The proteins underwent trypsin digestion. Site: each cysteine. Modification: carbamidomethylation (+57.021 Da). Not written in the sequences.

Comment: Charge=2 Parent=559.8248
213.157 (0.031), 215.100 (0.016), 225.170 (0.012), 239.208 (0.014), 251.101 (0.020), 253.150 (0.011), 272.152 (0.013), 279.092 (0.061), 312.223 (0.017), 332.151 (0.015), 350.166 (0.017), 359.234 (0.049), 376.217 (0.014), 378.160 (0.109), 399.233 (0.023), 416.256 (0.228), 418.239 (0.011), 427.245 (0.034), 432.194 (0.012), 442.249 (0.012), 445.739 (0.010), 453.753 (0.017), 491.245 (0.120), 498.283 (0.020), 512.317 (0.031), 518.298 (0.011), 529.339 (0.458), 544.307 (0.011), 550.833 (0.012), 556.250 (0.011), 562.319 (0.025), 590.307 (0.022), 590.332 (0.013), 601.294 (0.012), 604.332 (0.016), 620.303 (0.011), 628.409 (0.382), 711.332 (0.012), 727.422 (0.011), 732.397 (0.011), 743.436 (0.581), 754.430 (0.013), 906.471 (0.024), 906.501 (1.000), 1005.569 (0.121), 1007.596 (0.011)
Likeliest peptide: LVYDVLGALR (prob. 0.65) / VIYDVLGALR (prob. 0.35)
More than one peptide fits the precursor and some of the fragments.
Measured neutral mass: 1117.635 Da
Identified fragments for the leading candidate: y3 at 359.234; y4 at 416.256; y5 at 529.339; y6 at 628.409; y7 at 743.436; y8 at 906.501; y8^2+ at 453.753; y9 at 1005.569; b2 at 213.157; b3 at 376.217; b4 at 491.245; b5 at 590.307; y4-NH3 at 399.233; y5-NH3 at 512.317; a5 at 562.319; parent-H2O^2+ at 550.833; int DV at 215.100; int YD-CO at 251.101; int YD at 279.092; int VYD at 378.160